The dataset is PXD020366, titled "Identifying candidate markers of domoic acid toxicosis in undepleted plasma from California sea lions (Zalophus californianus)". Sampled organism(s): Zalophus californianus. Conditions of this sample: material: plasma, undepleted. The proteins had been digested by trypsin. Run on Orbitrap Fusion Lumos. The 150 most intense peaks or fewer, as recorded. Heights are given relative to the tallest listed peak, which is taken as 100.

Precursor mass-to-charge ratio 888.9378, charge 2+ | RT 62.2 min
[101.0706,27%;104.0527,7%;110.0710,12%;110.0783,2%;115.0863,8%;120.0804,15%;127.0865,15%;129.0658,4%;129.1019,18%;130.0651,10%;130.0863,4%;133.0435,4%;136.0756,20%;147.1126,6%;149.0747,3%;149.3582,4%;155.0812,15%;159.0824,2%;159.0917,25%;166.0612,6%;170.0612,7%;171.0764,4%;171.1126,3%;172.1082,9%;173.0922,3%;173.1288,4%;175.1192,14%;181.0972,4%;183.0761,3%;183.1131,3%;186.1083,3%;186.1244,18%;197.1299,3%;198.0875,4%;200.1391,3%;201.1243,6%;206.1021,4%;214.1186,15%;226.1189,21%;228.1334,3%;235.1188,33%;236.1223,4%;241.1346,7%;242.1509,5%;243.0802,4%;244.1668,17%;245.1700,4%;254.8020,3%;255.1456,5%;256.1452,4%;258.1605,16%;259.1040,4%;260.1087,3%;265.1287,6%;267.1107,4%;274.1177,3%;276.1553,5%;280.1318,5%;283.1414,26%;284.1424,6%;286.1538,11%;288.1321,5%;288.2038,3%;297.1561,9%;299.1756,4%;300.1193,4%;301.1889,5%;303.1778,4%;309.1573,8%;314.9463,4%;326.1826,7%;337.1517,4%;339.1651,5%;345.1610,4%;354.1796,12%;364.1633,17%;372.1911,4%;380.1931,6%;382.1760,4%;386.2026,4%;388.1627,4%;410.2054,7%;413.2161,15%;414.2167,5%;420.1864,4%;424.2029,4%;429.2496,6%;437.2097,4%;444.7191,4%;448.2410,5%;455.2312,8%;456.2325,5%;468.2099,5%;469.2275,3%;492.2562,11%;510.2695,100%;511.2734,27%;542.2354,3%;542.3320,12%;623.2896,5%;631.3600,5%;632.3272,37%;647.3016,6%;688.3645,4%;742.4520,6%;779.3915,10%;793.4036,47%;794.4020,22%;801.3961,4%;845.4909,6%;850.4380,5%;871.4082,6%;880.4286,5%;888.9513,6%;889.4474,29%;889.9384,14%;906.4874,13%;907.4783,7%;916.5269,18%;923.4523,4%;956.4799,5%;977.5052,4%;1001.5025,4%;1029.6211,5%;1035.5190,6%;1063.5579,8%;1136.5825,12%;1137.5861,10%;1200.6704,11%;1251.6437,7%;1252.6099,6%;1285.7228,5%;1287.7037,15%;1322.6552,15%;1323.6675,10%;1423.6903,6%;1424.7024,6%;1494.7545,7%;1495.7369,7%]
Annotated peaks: 147.1126: y1 | 276.1553: y2 | 413.2161: y3 | 510.2695: y4 | 793.4036: y6 | 906.4874: y7 | 1035.5190: y8 | 1136.5825: y9 | 1322.6552: y10 | 1423.6903: y11 | 1494.7545: y12 | 155.0812: b2 | 283.1414: b3 | 354.1796: b4 | 455.2312: b5 | 871.4082: b8 | 129.1019: y1-H2O | 130.0863: y1-NH3 | 492.2562: y4-H2O | 265.1287: b3-H2O | 337.1517: b4-NH3 | 437.2097: b5-H2O | 623.2896: b6-H2O | 127.0865: a2 | 255.1456: a3 | 326.1826: a4 | 880.4286: parent-NH3^2 | 297.1561: internal PQA | 364.1633: internal PHE | 101.0706: Imm-Q | 110.0710: Imm-H | 159.0917: Imm-W | 284.1424: b3 13C | 414.2167: y3 13C | 456.2325: b5 13C | 511.2734: y4 13C | 794.4020: y6 13C | 1137.5861: y9 13C | 1323.6675: y10 13C | 1424.7024: y11 13C
Rank 1: GPQATWTELPWPHEK 0.99
Elemental formula: C83H117N21O23
Monoisotopic mass: 1775.8631 Da
Share of listed intensity explained: 44%
Bonds covered: 12 of 14
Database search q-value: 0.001
From protein: Hemopexin (HPX, A0A6J2C3G1)
Organism: Zalophus californianus
Termini: one end was not made by the enzyme
Order taken from the database: G1-P2, P10-W11